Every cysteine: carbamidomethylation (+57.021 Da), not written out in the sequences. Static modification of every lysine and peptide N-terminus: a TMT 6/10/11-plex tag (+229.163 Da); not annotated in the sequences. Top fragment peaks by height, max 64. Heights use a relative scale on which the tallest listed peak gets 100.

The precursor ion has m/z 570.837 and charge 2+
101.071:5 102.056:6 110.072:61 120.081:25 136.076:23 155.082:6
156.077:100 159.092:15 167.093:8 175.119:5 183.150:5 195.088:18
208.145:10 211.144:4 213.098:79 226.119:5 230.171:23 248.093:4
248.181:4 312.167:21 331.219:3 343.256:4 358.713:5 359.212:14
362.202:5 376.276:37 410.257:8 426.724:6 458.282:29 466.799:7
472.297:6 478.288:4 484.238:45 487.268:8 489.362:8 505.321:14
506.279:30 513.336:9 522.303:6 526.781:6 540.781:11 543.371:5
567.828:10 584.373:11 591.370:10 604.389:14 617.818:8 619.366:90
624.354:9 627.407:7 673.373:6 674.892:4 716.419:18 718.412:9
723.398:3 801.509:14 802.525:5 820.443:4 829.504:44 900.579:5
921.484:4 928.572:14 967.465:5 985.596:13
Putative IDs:
1. EFLPIVGH	99%
Modified residues: only the fixed ones; Molecular formula: C52[13C]4H86N11[15N]O13; Calculated mass: 1139.6542 Da; Intensity explained: 61%; Backbone bonds with an ion: 7 of 7; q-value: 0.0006; Neutral mass: 1139.659 Da; Residues whose order the peaks leave open: none
Peaks accounted for: 102.056 -> Imm-E; 110.072 -> Imm-H; 120.081 -> Imm-F; 156.077 -> y1; 183.150 -> internal-LP-CO; 195.088 -> y2-H2O; 211.144 -> internal-LP; 213.098 -> y2; 230.171 -> tag ion; 312.167 -> y3; 331.219 -> a1; 359.212 -> b1; 478.288 -> a2; 506.279 -> b2; 522.303 -> y5; 591.370 -> a3; 619.366 -> b3; 716.419 -> b4; 801.509 -> a5; 829.504 -> b5; 900.579 -> a6; 928.572 -> b6; 985.596 -> b7

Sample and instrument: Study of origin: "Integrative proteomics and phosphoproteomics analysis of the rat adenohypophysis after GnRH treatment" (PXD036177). The specimen is from Rattus norvegicus. Experimental condition: material: adenohypophysis; multiplexed conditions: negative control and GnRH (gonadorelin) treated. Protease: trypsin. Setup: Q Exactive HF, HCD.